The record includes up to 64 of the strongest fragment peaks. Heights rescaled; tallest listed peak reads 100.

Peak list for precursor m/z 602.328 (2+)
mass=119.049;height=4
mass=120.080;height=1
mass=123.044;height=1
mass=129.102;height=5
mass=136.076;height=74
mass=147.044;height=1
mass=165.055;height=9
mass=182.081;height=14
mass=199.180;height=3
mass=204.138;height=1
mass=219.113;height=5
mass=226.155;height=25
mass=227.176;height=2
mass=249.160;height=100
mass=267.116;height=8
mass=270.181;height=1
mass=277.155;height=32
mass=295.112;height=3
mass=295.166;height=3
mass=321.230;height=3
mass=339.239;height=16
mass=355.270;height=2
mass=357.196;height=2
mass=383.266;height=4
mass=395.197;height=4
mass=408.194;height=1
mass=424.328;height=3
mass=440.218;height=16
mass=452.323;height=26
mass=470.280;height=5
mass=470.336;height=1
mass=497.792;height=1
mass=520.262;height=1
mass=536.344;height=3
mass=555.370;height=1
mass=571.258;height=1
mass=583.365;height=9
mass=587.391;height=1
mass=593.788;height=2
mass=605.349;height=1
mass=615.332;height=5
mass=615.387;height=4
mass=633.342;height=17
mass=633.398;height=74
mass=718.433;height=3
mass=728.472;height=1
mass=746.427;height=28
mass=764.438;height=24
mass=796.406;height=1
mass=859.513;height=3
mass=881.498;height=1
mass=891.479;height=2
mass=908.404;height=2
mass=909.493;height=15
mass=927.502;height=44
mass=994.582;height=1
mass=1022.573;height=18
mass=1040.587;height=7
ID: YLYMPKLLY - secure, 99%
Mods: none | Theoretical neutral mass: 1202.6410 Da | Cleavages seen: 8 of 8 | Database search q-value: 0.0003 | Residues whose order the peaks leave open: none
Identified fragments:
mass=119.049;height=4 n/a
mass=120.080;height=1 n/a
mass=123.044;height=1 n/a
mass=129.102;height=5 n/a
mass=136.076;height=74 immonium Y
mass=147.044;height=1 n/a
mass=165.055;height=9 n/a
mass=182.081;height=14 y1
mass=199.180;height=3 internal-LL-CO
mass=204.138;height=1 n/a
mass=219.113;height=5 n/a
mass=226.155;height=25 internal-PK
mass=227.176;height=2 internal-LL
mass=249.160;height=100 a2
mass=267.116;height=8 internal-YM-CO
mass=270.181;height=1 n/a
mass=277.155;height=32 b2
mass=295.112;height=3 internal-YM
mass=295.166;height=3 y2
mass=321.230;height=3 n/a
mass=339.239;height=16 internal-PKL
mass=355.270;height=2 internal-KLL
mass=357.196;height=2 internal-MPK
mass=383.266;height=4 n/a
mass=395.197;height=4 n/a
mass=408.194;height=1 internal-LYM
mass=424.328;height=3 n/a
mass=440.218;height=16 b3
mass=452.323;height=26 internal-PKLL
mass=470.280;height=5 internal-MPKL
mass=470.336;height=1 n/a
mass=497.792;height=1 n/a
mass=520.262;height=1 internal-YMPK
mass=536.344;height=3 y4
mass=555.370;height=1 n/a
mass=571.258;height=1 b4
mass=583.365;height=9 n/a
mass=587.391;height=1 n/a
mass=593.788;height=2 n/a
mass=605.349;height=1 n/a
mass=615.332;height=5 n/a
mass=615.387;height=4 n/a
mass=633.342;height=17 n/a
mass=633.398;height=74 y5
mass=718.433;height=3 n/a
mass=728.472;height=1 n/a
mass=746.427;height=28 n/a
mass=764.438;height=24 y6
mass=796.406;height=1 b6
mass=859.513;height=3 n/a
mass=881.498;height=1 a7
mass=891.479;height=2 b7-H2O
mass=908.404;height=2 n/a
mass=909.493;height=15 b7
mass=927.502;height=44 y7
mass=994.582;height=1 a8
mass=1022.573;height=18 b8
mass=1040.587;height=7 y8

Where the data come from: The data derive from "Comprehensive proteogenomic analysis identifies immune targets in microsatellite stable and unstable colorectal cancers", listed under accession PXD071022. Species sampled: Homo sapiens. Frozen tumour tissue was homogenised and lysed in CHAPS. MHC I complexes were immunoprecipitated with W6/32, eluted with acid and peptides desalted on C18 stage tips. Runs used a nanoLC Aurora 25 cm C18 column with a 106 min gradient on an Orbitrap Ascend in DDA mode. The sample: material: primary tumor tissue (colon); clinical group: colorectal adenocarcinoma; extract: HLA class I peptides (W6/32 immunoprecipitation). Digestion enzyme: none used. Spectra were acquired on Orbitrap Ascend.